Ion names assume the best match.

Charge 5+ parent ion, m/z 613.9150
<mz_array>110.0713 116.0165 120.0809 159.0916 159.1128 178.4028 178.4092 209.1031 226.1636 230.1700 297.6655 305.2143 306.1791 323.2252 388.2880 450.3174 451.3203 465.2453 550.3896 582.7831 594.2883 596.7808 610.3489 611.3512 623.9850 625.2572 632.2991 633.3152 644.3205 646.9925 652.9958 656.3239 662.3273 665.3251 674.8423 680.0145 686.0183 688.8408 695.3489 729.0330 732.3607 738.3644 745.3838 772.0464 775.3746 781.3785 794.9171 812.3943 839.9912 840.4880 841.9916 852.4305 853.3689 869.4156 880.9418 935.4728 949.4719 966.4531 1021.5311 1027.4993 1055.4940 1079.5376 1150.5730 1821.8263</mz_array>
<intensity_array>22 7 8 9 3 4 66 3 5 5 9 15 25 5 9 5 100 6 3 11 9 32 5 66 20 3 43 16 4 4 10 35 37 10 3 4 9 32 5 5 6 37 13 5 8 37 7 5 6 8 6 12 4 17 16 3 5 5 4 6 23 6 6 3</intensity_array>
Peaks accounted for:
451.3203	y1
226.1636	y1²⁺
611.3512	y2
306.1791	y2²⁺
465.2453	b1
594.2883	b2
665.3251	b3
812.3943	b4
869.4156	b5
1055.4940	b6
596.7808	b7²⁺
632.2991	b8²⁺
688.8408	b9²⁺
745.3838	b10²⁺
794.9171	b11²⁺
852.4305	b12²⁺
880.9418	b13²⁺
949.4719	b14²⁺
633.3152	b14³⁺
662.3273	b15³⁺
695.3489	b16³⁺
738.3644	b17³⁺
781.3785	b18³⁺
297.6655	y2-NH3²⁺
1027.4993	a6
209.1031	internal HA
110.0713	imm H
120.0809	imm F
159.0916	imm W
305.2143	cleaved tag
Peptide: (tmtpro)-C(cam)EAFGWHAIIVDGHSVEELC(cam)K(tmtpro) (confidence 99%)
Modifications: a TMTpro tag on the N-terminus, carbamidomethylation on C1, carbamidomethylation on C20 and a TMTpro tag on K21
Molecular formula: C124[13C]14H211N31[15N]4O39S2
Monoisotopic mass: 3064.5396 Da
Share of listed intensity explained: 68%
Backbone bonds with an ion: 20 of 20
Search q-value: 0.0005
Species: Homo sapiens
Observed mass: 3064.539 Da
Order taken from the database: none

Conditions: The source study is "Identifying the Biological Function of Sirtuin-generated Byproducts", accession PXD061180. Sample source (organism): Homo sapiens. Sample conditions: strain: HCT116; material: cell lysate; extract: soluble fraction after 48-58 °C heat gradient; multiplexed treatments: water control, O-acetyl-ADP-ribose, ADP-ribose, nicotinamide, NAD, AMP (1 mM each). The proteins had been digested by trypsin. Mass spectrometer Orbitrap Fusion Lumos, fragmentation HCD.